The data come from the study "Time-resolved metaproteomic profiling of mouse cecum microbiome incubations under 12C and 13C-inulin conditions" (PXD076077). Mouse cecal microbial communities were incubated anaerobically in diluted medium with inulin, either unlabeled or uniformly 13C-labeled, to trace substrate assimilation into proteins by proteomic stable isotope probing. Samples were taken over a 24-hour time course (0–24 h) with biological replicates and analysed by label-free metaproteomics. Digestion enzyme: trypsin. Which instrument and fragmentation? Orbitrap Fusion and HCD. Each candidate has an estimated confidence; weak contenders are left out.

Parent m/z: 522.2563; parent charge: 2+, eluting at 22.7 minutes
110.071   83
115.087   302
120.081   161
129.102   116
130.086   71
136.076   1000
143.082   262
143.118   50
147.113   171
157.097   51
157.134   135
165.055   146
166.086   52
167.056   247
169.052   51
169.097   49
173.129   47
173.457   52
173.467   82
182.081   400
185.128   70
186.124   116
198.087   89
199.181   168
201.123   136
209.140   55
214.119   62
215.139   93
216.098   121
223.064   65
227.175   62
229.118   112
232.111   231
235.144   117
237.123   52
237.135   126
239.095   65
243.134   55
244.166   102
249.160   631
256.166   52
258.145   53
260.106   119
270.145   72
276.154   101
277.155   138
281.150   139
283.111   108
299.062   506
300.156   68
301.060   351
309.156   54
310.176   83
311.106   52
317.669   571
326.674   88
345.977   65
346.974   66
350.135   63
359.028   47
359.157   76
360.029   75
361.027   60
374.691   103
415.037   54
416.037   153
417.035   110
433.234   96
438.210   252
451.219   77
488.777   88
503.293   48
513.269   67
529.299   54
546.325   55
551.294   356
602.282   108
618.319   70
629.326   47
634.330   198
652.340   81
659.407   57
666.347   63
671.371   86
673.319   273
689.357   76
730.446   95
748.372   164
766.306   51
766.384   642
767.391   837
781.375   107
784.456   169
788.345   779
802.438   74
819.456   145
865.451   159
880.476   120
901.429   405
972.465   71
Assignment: AAIDAYYEK [0.99]
Elemental formula: C48H70N10O16 | Calculated monoisotopic mass: 1042.4971 Da | Share of listed intensity explained: 26% | Bond coverage: 7 of 8 | Precursor neutral mass: 1042.498 Da | Stretches of unproven order: none
Fragment matches:
147.113	y1
276.154	y2
602.282	y4
673.319	y5
788.345	y6
901.429	y7
451.219	y7++
972.465	y8
143.082	b2
256.166	b3
129.102	y1-H2O
130.086	y1-NH3
258.145	y2-H2O
115.087	a2
300.156	int AID
350.135	int DAY
136.076	immonium Y